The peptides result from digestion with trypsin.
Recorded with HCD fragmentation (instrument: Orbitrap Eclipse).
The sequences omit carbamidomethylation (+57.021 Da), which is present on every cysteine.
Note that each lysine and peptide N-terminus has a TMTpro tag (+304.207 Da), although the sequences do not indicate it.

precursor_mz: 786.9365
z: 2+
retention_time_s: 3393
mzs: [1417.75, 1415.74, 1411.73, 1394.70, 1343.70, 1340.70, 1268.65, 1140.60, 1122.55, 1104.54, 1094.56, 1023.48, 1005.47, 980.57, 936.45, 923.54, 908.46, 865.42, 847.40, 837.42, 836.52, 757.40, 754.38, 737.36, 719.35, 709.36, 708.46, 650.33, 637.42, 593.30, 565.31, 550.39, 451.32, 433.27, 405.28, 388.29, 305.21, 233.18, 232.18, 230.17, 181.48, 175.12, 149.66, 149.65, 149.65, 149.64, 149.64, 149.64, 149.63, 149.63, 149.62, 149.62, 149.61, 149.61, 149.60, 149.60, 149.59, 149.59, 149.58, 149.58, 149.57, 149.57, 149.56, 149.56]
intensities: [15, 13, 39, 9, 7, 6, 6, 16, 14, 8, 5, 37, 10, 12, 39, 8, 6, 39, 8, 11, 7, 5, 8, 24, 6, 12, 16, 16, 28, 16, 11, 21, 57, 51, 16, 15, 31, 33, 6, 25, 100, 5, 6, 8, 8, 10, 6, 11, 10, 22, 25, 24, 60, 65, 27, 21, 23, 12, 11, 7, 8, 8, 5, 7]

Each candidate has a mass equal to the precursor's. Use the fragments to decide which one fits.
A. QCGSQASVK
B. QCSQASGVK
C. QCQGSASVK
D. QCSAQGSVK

Candidate A, QCGSQASVK.

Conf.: secure, 99%
Marked peaks:
305.21 tag ion
405.28 a1
433.27 b1
451.32 y1
550.39 y2
565.31 a2
593.30 b2
637.42 y3
650.33 b3
708.46 y4
709.36 a4
719.35 b4-H2O
737.36 b4
836.52 y5
837.42 a5
847.40 b5-H2O
865.42 b5
908.46 a6
923.54 y6
936.45 b6
980.57 y7
1005.47 b7-H2O
1023.48 b7
1094.56 a8
1104.54 b8-H2O
1122.55 b8
1140.60 y8